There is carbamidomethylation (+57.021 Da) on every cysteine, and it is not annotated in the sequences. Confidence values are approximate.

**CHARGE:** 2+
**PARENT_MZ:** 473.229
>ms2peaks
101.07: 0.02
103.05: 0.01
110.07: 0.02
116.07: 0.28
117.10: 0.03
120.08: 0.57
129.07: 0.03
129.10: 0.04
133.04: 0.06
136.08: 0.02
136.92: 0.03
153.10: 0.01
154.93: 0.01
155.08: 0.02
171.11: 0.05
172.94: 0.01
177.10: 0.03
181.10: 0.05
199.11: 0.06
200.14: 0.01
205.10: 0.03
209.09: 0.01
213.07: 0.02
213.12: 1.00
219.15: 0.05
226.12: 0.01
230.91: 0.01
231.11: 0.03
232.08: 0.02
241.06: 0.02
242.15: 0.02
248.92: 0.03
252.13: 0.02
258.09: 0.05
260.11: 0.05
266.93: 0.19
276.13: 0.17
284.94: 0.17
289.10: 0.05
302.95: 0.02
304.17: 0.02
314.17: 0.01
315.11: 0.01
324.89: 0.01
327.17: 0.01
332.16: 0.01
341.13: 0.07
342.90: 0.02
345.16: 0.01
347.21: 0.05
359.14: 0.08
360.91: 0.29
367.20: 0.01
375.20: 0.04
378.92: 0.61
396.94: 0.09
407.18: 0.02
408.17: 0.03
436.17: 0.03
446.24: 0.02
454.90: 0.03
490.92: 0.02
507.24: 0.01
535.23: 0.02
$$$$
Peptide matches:
* AGFVCPTPP | confident, 99%
Modifications: only the fixed ones | Share of listed intensity explained: 57% | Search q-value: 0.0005 | From protein: Lactoperoxidase (Lpo, A0ABK0KX43) | Protein's organism: Rattus norvegicus | Cleavage: one end was not made by the enzyme | Residues whose order the peaks leave open: A1-G2
Peak annotations:
y2 213.12
Imm-F 120.08
y1 116.07
b3 276.13
CPT internal 359.14
CPT-H2O internal 341.13
Imm-C(cam) 133.04
PT internal 199.11
a4 347.21
PT-H2O internal 181.10
PT-CO internal 171.11
VC internal 260.11
CP internal 258.09
b4 375.20
GF internal 205.10
b2 129.07
GF-CO internal 177.10
FVC internal 407.18
a2 101.07
GFV internal 304.17
b5 535.23
y3 314.17
a5 507.24

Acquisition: Biological source: Rattus norvegicus. The sample: method: nanoLC-MS/MS, data-dependent acquisition, label-free. Digestion of the proteins employed trypsin.